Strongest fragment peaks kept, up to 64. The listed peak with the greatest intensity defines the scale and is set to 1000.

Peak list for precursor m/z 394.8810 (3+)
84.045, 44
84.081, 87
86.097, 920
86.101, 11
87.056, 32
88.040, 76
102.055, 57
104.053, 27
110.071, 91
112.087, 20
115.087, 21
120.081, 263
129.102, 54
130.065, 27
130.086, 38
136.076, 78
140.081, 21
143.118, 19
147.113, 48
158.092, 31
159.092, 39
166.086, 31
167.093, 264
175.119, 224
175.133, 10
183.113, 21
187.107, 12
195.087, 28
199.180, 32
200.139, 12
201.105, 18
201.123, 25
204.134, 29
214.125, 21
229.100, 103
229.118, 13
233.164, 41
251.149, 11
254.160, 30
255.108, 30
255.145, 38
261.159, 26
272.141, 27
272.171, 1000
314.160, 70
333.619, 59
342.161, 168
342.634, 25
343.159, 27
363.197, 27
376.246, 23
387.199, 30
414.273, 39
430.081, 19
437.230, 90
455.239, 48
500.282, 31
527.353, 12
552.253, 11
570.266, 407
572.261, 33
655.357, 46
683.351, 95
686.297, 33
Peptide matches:
  [+57.0215]-HFLDIIDPR 55%
  H[+57.0215]FLDIIDPR 35%
The doubt is over which residue is modified.
Species: Mus musculus
Neutral mass: 1181.621 Da
Fragment annotation (first sequence):
| m/z | ion |
|---|---|
| 86.097 | immonium L/I |
| 88.040 | immonium D |
| 110.071 | immonium H |
| 112.087 | immonium R-NH3 |
| 120.081 | immonium F |
| 158.092 | y1-NH3 |
| 167.093 | a1 |
| 175.119 | y1 |
| 195.087 | b1 |
| 201.123 | int LD-CO |
| 229.118 | int LD |
| 233.164 | int FL-CO |
| 254.160 | y2-H2O |
| 255.145 | y2-NH3 |
| 261.159 | int FL |
| 272.171 | y2 |
| 314.160 | a2 |
| 387.199 | y3 |
| 437.230 | b3-H2O |
| 455.239 | b3 |
| 500.282 | y4 |
| 552.253 | b4-H2O |
| 570.266 | b4 |
| 655.357 | a5 |
| 683.351 | b5 |

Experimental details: This sample is of Mus musculus origin. Digest: trypsin. Spectra were acquired by HCD fragmentation; the instrument was Q Exactive Plus.